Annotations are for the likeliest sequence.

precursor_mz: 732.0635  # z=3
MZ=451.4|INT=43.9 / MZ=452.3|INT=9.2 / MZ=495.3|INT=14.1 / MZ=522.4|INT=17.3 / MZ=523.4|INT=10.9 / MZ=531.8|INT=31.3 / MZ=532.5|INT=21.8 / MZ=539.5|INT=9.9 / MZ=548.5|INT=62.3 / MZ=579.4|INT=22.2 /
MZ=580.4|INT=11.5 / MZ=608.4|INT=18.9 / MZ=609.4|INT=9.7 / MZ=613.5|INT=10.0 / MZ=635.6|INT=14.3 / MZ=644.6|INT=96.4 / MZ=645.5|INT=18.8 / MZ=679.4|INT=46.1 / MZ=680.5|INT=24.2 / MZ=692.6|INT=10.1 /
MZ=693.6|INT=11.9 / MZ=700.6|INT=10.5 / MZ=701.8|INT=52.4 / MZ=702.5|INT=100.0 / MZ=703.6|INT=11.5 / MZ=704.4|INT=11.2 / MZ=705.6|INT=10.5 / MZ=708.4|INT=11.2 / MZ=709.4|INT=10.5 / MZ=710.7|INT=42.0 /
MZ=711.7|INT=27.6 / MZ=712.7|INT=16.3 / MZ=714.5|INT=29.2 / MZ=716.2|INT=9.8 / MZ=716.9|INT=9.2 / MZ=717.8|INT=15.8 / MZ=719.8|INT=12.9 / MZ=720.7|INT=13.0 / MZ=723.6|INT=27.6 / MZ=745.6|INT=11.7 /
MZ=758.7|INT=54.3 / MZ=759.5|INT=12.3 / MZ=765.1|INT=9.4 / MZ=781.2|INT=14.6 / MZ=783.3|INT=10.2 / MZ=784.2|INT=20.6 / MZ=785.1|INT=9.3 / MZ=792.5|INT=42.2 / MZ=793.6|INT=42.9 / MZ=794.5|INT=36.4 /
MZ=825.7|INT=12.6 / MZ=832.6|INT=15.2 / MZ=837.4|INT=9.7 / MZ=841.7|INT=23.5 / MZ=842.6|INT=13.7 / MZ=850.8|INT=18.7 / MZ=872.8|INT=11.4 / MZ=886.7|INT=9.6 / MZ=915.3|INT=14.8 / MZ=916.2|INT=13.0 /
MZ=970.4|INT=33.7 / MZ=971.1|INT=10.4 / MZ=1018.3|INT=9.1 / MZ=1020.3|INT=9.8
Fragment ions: y1 451.4 | y2 579.4 | y3 708.4 | y6²⁺ 531.8 | y8²⁺ 644.6 | y9²⁺ 701.8 | y10²⁺ 758.7 | y15²⁺ 970.4 | b6 495.3 | b7 608.4 | b9 792.5 | b8 or b14²⁺ 679.4 | y1+i 452.3 | b7+i 609.4
Peptide matches:
1. (ac)-AAAPAALALDPQPQEEQK(tmtpro), probability 0.99
PTMs: acetylation on the N-terminus and a TMTpro tag on K18
Monoisotopic mass: 2193.1602 Da
Bond coverage: 10 of 17
Species: Rattus norvegicus
Precursor neutral mass: 2193.169 Da
Order not fixed by the main ion series: A1-A3, P4-A6, P11-Q12, P13-E15

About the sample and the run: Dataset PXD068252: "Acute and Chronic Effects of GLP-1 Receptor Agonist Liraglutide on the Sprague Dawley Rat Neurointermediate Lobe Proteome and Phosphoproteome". The origin of the sample is Rattus norvegicus. Recorded for this sample: material: neurointermediate lobe of pituitary; strain: Sprague Dawley; fraction: 10. For digestion, trypsin was used. Instrument: Orbitrap Fusion Lumos, CID. Fragment masses are of low resolution, good to about 0.5 m/z.